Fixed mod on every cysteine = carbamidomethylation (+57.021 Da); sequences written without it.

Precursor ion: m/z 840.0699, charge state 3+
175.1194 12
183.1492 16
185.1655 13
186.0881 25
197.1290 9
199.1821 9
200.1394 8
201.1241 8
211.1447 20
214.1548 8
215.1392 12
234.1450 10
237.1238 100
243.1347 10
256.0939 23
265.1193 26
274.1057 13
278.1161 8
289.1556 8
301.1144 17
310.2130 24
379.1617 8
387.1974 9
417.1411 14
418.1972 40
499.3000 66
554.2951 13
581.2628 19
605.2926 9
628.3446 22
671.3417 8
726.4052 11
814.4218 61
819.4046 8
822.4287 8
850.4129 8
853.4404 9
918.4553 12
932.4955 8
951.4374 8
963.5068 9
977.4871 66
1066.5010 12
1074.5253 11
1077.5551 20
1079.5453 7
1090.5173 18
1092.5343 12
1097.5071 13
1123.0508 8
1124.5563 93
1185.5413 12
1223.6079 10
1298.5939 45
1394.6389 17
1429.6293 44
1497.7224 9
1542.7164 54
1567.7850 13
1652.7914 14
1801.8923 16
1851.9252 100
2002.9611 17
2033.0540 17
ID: GSELESNPHACLVFYWEPLNR
Posterior probability: 90%
Modifications: only the fixed ones; Molecular formula: C113H164N30O34S; Calculated monoisotopic mass: 2517.1747 Da; Mass error: +5.2 ppm; Share of listed intensity explained: 32%; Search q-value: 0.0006; Species: Danio rerio; Order taken from the database: G1-E3, S6-N7, P8-H9, A10-V13, P18-N20
Ion assignments:
1124.5563: y8
499.3000: y4
977.4871: y7
814.4218: y6
256.0939: b3-H2O
628.3446: y5
1394.6389: b13
2002.9611: y16
1801.8923: y14
274.1057: b3
1567.7850: y12
175.1194: y1
1066.5010: y17++
1123.0508: y18++

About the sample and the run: The sample was obtained from Danio rerio. Recorded for this sample: material: regenerating mandible tissue. Proteolysis: trypsin. The data come from Q Exactive HF. Peaks come from MaxQuant's processed lists, in which most multiply charged fragments are given as 1+.